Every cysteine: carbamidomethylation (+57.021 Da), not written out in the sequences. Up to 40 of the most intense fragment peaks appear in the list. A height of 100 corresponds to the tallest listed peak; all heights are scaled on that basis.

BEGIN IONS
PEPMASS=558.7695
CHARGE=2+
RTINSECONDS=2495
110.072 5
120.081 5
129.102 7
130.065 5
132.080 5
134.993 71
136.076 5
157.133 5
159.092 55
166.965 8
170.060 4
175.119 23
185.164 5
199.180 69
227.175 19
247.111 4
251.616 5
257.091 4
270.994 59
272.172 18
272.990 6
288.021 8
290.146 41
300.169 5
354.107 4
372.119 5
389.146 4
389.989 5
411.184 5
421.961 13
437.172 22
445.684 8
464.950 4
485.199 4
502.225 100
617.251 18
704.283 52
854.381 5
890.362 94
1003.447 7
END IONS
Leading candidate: LLWSDPDDR [99%]
Modifications: none | Elemental formula: C49H73N13O17 | Calculated mass: 1115.5247 Da | Error: -0.3 ppm | Share of listed intensity explained: 67% | Neutral mass: 1115.524 Da | Order not fixed by the main ion series: P6-D7
Peak identities: 159.092 [immonium W] | 175.119 [y1+] | 199.180 [a2+] | 227.175 [b2+] | 251.616 [y4++] | 290.146 [y2+] | 300.169 [int. LW] | 389.146 [int. WSD] | 437.172 [y7-NH3++] | 445.684 [y7++] | 485.199 [y4-NH3+] | 502.225 [y4+] | 617.251 [y5+] | 704.283 [y6+] | 890.362 [y7+] | 1003.447 [y8+]

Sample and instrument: This one is from Homo sapiens. Fragmented by HCD.